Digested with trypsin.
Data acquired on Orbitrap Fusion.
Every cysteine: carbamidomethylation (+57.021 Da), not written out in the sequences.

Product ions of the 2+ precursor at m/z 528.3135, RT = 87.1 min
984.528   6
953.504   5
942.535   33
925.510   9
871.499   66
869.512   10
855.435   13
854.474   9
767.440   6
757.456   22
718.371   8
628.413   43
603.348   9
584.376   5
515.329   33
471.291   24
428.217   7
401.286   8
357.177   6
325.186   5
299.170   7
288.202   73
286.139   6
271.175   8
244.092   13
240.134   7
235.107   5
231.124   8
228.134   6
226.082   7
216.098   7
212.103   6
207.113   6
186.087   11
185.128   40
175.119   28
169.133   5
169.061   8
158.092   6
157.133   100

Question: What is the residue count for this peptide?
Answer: 9 residues in total.

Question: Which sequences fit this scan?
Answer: LANELNILR [99%]

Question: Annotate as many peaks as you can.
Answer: 157.133 a2, 158.092 y1-NH3, 175.119 y1, 185.128 b2, 186.087 int(AN), 216.098 int(NE-CO), 226.082 int(NE-H2O), 228.134 int(LN), 244.092 int(NE), 271.175 a3, 288.202 y2, 299.170 b3, 357.177 int(NEL), 401.286 y3, 428.217 b4, 515.329 y4, 628.413 y5, 757.456 y6, 854.474 y7-NH3, 871.499 y7, 925.510 y8-NH3, 942.535 y8

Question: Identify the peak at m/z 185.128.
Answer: Assignment for m/z 185.128: b2, i.e. the first 2 residues (LA), charge 1+.

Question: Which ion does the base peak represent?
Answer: m/z 157.133 is labelled a2, which refers to the first 2 residues (LA), charge 1+, minus CO.